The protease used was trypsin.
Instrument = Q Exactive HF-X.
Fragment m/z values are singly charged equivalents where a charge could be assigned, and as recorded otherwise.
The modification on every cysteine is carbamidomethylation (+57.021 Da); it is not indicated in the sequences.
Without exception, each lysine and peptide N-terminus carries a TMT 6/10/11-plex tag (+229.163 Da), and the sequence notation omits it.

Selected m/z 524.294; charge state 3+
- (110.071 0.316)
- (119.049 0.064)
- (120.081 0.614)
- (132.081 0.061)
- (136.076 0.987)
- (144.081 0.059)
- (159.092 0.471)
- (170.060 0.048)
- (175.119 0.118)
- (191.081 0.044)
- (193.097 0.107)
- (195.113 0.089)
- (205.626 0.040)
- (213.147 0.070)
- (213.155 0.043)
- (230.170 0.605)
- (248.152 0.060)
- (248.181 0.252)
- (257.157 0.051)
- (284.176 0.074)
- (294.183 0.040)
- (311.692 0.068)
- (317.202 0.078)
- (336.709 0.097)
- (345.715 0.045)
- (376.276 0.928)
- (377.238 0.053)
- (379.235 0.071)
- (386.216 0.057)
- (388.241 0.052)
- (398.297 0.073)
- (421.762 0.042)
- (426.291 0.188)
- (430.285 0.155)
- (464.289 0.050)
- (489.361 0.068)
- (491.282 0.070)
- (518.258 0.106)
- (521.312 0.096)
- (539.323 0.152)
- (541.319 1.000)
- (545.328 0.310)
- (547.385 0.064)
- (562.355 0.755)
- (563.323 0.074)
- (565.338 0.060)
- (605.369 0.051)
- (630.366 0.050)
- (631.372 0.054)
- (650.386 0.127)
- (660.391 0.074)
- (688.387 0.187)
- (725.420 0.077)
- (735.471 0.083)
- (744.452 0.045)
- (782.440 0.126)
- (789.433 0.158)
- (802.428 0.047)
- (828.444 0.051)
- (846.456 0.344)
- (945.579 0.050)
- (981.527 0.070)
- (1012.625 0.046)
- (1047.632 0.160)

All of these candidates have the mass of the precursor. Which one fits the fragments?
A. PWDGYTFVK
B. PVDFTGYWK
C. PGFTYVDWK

Option B, PVDFTGYWK. Matched b and y ions by option: 1 for A, 9 for B and 2 for C.

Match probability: 0.99
Identified fragments: F immonium = 120.081, Y immonium = 136.076, W immonium = 159.092, intact tag = 230.170, y1 = 376.276, a2 = 398.297, b2 = 426.291, b3 = 541.319, y2-17 = 545.328, y2 = 562.355, a4 = 660.391, b4 = 688.387, y3 = 725.420, y4 = 782.440, b5 = 789.433, b6-18 = 828.444, b6 = 846.456